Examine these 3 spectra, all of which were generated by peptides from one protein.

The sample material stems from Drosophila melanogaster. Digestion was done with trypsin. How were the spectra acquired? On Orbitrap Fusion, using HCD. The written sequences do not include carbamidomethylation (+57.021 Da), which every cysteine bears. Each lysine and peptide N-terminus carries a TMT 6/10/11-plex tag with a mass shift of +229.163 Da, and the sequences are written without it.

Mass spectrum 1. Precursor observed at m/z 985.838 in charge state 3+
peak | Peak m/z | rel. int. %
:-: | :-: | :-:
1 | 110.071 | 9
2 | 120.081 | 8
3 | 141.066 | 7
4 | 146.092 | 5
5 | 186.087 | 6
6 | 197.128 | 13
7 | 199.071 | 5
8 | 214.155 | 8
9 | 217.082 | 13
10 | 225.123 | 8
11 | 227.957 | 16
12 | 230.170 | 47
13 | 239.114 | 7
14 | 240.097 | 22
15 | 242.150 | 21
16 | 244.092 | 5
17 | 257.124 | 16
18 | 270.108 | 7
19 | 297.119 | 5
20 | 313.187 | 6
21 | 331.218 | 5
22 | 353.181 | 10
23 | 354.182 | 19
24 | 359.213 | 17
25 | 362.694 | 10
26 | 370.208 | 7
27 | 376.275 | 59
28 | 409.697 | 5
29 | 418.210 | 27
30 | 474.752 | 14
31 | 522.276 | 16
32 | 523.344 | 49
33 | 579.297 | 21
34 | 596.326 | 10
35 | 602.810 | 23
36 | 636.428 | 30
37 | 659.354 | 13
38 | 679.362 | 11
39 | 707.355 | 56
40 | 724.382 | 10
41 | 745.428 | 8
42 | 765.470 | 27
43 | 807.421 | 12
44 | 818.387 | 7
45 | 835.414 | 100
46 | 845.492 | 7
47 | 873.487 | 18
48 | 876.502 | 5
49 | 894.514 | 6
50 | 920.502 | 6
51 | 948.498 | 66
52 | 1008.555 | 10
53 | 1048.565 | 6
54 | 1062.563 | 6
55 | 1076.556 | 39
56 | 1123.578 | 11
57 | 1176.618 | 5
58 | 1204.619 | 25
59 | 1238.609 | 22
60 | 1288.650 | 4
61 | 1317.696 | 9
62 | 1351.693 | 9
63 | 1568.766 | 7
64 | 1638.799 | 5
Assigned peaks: 376.275 [y1], 523.344 [y2], 636.428 [y3], 765.470 [y4], 894.514 [y5], 1008.555 [y6], 1123.578 [y7], 1238.609 [y8], 1351.693 [y9], 1638.799 [y12], 359.213 [b1], 522.276 [b2], 579.297 [b3], 707.355 [b4], 835.414 [b5], 948.498 [b6], 1076.556 [b7], 1204.619 [b8], 1317.696 [b9], 876.502 [y5-H2O], 818.387 [b5-NH3], 331.218 [a1], 679.362 [a4], 807.421 [a5], 920.502 [a6], 1048.565 [a7], 1176.618 [a8], 186.087 [internal GQ], 199.071 [internal SE-H2O], 214.155 [internal QL-CO], 217.082 [internal SE], 242.150 [internal QL], 244.092 [internal NE], 257.124 [internal QQ], 313.187 [internal QLA], 370.208 [internal QQL], 120.081 [imm. F], 230.170 [intact tag]
Proposed peptides:
  EYGQQLQQLASEIDDNEELFK: 99%

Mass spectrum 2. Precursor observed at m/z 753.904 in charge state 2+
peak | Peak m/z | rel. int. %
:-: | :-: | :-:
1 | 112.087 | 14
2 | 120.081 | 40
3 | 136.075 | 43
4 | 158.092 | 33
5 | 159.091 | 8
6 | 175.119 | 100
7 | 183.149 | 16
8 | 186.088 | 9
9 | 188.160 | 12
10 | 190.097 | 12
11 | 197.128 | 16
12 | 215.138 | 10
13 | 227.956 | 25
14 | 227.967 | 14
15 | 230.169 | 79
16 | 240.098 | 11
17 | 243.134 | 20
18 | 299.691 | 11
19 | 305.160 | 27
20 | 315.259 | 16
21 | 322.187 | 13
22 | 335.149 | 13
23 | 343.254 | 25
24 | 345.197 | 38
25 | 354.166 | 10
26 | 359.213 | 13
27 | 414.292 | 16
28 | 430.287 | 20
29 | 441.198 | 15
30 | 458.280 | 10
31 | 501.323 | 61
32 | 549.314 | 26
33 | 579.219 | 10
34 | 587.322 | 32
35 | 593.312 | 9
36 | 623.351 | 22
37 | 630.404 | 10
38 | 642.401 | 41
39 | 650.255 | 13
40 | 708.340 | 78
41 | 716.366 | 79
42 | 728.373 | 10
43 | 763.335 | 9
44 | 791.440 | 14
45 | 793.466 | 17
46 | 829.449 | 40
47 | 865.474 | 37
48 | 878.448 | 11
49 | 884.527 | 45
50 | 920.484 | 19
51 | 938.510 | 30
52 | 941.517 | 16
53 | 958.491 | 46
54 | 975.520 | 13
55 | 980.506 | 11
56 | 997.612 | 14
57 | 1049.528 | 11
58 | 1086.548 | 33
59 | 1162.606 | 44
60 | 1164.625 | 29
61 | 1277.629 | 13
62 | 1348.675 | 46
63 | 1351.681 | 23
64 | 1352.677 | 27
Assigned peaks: 175.119 [y1], 322.187 [y2], 549.314 [y4], 791.440 [y6], 920.484 [y7], 1049.528 [y8], 1162.606 [y9], 345.197 [b1], 458.280 [b2], 587.322 [b3], 716.366 [b4], 829.449 [b5], 958.491 [b6], 1086.548 [b7], 158.092 [y1-NH3], 305.160 [y2-NH3], 430.287 [a2], 112.087 [imm. R-NH3], 120.081 [imm. F], 230.169 [intact tag]
Proposed peptides:
  DLEEIEQVFR: 99%

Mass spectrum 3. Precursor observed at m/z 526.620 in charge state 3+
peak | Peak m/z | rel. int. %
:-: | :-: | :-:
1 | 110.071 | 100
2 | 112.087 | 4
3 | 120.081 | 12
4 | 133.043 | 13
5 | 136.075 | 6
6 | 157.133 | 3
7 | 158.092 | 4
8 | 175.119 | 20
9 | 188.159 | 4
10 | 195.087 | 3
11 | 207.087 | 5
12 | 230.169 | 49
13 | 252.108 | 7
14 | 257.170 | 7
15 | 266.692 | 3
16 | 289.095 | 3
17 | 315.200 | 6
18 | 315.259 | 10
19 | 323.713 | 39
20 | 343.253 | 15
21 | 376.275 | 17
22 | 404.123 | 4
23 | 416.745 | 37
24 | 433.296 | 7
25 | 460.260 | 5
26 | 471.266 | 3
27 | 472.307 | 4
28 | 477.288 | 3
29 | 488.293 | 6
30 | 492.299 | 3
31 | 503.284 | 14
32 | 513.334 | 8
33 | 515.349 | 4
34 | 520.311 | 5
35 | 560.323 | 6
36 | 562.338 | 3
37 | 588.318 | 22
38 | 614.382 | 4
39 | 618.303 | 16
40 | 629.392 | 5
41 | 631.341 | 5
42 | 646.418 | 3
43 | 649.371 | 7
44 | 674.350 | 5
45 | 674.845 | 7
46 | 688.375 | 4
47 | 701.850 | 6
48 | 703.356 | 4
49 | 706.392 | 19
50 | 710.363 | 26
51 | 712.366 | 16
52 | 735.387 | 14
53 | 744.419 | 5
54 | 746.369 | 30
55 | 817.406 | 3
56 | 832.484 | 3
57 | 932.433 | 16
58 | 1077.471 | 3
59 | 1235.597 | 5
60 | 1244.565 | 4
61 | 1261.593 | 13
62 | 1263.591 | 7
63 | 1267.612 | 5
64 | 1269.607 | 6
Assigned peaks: 175.119 [y1], 266.692 [y2^2], 646.418 [y3], 323.713 [y3^2], 832.484 [y5], 416.745 [y5^2], 1235.597 [y8], 618.303 [y8^2], 343.253 [b1], 503.284 [b2], 631.341 [b3], 746.369 [b4], 817.406 [b5], 932.433 [b6], 158.092 [y1-NH3], 515.349 [y2-NH3], 629.392 [y3-NH3], 315.200 [y3-NH3^2], 744.419 [y4-NH3], 315.259 [a1], 404.123 [internal CQD], 112.087 [imm. R-NH3], 133.043 [imm. C(cam)], 230.169 [intact tag]
Proposed peptides:
  ICQDADNKR: 99%

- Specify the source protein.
  Muscle-specific protein 300 kDa (Msp300, M9MRD1).